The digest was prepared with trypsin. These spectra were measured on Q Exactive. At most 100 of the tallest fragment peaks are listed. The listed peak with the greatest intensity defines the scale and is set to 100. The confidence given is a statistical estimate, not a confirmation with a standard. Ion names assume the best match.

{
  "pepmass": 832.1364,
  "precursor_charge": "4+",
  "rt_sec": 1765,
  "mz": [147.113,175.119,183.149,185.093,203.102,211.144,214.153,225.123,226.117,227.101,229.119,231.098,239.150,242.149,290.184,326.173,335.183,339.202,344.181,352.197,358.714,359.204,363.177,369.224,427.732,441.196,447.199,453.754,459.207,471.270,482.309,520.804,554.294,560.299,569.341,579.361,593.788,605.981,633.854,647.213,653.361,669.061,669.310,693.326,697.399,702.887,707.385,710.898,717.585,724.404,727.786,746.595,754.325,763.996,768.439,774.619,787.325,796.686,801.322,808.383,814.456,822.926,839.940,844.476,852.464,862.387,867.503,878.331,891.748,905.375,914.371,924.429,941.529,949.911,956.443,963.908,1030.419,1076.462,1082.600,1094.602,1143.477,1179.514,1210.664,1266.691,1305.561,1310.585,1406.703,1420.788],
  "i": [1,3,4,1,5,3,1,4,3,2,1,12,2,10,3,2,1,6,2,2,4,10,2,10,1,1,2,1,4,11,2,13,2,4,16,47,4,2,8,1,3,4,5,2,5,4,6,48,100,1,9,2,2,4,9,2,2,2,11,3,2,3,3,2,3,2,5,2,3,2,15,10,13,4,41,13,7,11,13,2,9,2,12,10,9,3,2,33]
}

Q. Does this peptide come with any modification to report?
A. No, nothing to report.

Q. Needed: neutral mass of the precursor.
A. That works out to 3324.516 Da: (m/z − 1.00728) × 4.

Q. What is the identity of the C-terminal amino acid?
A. R (arginine).

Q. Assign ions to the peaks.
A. 175.119 y1+, 203.102 a2+, 231.098 b2+, 290.184 y5++, 326.173 b3-H2O+, 344.181 b3+, 352.197 y3-NH3+, 358.714 y6++, 363.177 internal PQH, 369.224 y3+, 441.196 b4-H2O+, 447.199 internal DPPH, 459.207 b4+, 471.270 y8++, 482.309 y4+, 520.804 y9++, 560.299 y14+++, 579.361 y5+, 605.981 y15+++, 633.854 y11++, 707.385 y12++, 774.619 y27++++, 839.940 y14++, 844.476 y7+, 891.748 y23+++, 941.529 y8+, 956.443 y25+++, 1030.419 b18++, 1143.477 b20++, 1266.691 y11+, 1305.561 b23++

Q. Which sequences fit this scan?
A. TELDPPHDSNDDSSHHQFPEVPQHPLPPR, very high